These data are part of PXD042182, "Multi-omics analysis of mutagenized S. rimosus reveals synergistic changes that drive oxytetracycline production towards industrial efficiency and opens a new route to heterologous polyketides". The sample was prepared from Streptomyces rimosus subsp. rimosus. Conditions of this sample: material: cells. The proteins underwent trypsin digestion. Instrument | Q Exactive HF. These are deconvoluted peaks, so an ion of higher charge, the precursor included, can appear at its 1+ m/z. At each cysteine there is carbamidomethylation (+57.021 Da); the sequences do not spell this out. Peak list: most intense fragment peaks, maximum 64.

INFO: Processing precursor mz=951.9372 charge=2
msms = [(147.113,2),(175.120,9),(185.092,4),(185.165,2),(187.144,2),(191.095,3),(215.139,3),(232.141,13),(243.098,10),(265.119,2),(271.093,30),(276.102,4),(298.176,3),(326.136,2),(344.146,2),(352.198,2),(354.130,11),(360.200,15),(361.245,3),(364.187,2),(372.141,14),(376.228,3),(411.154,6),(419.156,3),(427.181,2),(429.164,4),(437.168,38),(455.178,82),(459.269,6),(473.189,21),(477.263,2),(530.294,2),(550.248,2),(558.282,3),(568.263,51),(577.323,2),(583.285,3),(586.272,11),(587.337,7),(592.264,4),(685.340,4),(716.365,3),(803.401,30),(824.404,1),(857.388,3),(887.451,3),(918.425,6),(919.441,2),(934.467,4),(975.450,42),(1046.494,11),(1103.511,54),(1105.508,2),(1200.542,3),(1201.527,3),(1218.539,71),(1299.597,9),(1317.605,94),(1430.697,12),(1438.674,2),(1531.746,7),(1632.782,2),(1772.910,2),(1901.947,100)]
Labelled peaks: 175.120 [y1], 187.144 [TI-CO internal], 215.139 [TI internal], 232.141 [y2], 243.098 [a2], 271.093 [b2], 344.146 [a3], 354.130 [b3-H2O], 360.200 [y3], 372.141 [b3], 455.178 [b4-H2O], 459.269 [y4], 473.189 [b4], 558.282 [a5], 568.263 [b5-H2O], 586.272 [b5], 685.340 [b6], 716.365 [y6], 803.401 [y7], 857.388 [b8], 918.425 [y8], 975.450 [y9], 1046.494 [y10], 1103.511 [y11], 1218.539 [y12], 1299.597 [y13-H2O], 1317.605 [y13], 1430.697 [y14], 1531.746 [y15], 1632.782 [y16]
Assignment: (+26)-DETTIVDGAGDSEQVQGR
Certainty: highly likely, 85%
Alternatives: other (less likely, 15%)
Modified residues: an acetaldehyde adduct on the N-terminus; Intensity explained: 74%; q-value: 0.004; From protein: Chaperonin GroEL (groL1, A0ABY3Z162); Species: Streptomyces rimosus; Precursor neutral mass: 1901.860 Da; Order not shown by the fragments: D1-E2, E13-Q14